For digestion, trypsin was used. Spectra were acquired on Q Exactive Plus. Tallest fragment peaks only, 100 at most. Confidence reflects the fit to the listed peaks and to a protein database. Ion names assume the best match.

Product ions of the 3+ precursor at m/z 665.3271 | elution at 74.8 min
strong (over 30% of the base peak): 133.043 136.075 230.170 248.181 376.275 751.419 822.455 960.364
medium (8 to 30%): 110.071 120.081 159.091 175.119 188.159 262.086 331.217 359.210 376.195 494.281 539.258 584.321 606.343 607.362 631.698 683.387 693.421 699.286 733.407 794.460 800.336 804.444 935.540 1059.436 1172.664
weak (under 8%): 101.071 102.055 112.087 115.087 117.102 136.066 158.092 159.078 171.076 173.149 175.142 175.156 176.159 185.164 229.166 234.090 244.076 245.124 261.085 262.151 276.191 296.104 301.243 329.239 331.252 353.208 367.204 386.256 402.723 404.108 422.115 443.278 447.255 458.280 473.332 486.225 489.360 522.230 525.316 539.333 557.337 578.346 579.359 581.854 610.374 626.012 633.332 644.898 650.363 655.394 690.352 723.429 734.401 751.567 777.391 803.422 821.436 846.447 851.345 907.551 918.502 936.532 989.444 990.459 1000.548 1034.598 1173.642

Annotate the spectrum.
R-NH3 immonium (112.087), C(cam) immonium (133.043), Y immonium (136.075), y1-NH3 (158.092), y1 (175.119), intact tag (230.170), y2-NH3 (245.124), y2 (262.151), b1 (331.217), y4 (376.195), internal C(cam)TC(cam)-H2O (404.108), internal C(cam)TC(cam) (422.115), b2 (494.281), y5-NH3 (522.230), y5 (539.258), b3 (607.362), y6 (699.286), b5-H2O (733.407), b5 (751.419), a6 (794.460), y7 (800.336), b6-H2O (804.444), b6 (822.455), b7 (935.540), y8 (960.364), b8 (1034.598), y9 (1059.436)

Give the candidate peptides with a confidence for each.
(tmt)-TYLGSALVC(cam)TC(cam)YGGSR [99%]

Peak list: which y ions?
y1, y2, y4, y5, y6, y7, y8 and y9.

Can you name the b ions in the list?
b1, b2, b3, b5, b6, b7 and b8.

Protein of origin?
Fibronectin (FN1, P07589), residues 69 to 84.